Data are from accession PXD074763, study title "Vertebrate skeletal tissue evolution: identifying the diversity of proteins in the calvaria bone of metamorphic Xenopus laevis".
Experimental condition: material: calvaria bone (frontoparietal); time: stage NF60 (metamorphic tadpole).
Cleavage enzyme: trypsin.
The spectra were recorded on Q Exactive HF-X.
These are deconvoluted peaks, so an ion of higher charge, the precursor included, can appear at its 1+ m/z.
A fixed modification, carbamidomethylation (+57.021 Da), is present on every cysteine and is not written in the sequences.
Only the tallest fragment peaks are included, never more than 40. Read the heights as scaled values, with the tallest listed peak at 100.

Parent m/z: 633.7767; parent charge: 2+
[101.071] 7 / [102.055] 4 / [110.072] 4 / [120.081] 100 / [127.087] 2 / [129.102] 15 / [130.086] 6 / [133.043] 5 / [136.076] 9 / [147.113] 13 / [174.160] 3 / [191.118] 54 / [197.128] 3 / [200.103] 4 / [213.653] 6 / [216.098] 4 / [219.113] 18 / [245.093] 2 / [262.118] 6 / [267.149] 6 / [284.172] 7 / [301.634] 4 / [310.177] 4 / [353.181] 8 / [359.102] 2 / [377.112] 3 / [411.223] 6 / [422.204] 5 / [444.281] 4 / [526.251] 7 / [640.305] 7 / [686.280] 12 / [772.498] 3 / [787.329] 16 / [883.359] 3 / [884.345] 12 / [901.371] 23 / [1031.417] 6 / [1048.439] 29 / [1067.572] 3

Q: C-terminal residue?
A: Lysine (K)

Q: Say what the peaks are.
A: immonium F = 120.081, y1-H2O+ = 129.102, y1-NH3+ = 130.086, immonium C(cam) = 133.043, immonium Y = 136.076, y1+ = 147.113, a2+ = 191.118, internal NT = 216.098, b2+ = 219.113, internal FN = 262.118, y2+ = 310.177, internal TCD-H2O = 359.102, internal TCD = 377.112, y3+ = 411.223, y4+ = 526.251, y5+ = 686.280, y6+ = 787.329, y7-H2O+ = 883.359, y7-NH3+ = 884.345, y7+ = 901.371, y8-NH3+ = 1031.417, y8+ = 1048.439

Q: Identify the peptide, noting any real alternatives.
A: AFFNTCDTYK 99%

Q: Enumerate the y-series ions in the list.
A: y1, y2, y3, y4, y5, y6, y7 and y8.